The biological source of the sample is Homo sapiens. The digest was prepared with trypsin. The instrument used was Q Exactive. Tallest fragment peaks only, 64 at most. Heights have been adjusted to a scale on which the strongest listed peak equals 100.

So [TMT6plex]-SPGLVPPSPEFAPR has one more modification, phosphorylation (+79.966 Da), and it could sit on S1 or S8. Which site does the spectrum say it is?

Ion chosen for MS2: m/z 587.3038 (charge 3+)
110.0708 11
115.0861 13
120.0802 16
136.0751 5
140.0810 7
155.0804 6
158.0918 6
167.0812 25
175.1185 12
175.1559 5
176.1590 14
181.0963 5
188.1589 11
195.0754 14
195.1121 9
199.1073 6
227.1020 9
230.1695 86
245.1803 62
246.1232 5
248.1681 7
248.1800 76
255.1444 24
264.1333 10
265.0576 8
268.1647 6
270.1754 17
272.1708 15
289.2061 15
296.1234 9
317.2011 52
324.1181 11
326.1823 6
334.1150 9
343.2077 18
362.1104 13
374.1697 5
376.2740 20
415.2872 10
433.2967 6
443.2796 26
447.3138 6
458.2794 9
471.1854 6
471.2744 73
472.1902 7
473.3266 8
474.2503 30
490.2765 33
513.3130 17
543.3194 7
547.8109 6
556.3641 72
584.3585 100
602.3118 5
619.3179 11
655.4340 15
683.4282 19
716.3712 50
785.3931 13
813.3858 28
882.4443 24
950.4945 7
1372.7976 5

Result: site S8, [TMT6plex]-SPGLVPPS[Phospho]PEFAPR. On the basis of b1 at 317.2011, b3 at 471.2744 and b4 at 584.3585, the site that fits is S8, not S1.

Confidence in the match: 99%
Annotation: {"120.0802": "F immonium", "155.0804": "int. PG", "158.0918": "y1-NH3", "175.1185": "y1", "195.1121": "int. PP", "199.1073": "int. PE-CO", "227.1020": "int. PE", "230.1695": "cleaved tag", "255.1444": "y2-NH3", "265.0576": "int. PS[Phospho]", "268.1647": "int. PGL", "272.1708": "y2", "289.2061": "a1", "317.2011": "b1", "326.1823": "y3-NH3", "343.2077": "y3", "362.1104": "int. PPS[Phospho]", "374.1697": "int. PEF", "443.2796": "a3", "471.2744": "b3", "490.2765": "y4", "556.3641": "a4", "584.3585": "b4", "619.3179": "y5", "655.4340": "a5", "683.4282": "b5", "716.3712": "y6", "785.3931": "y7-H3PO4", "882.4443": "y8-H3PO4"}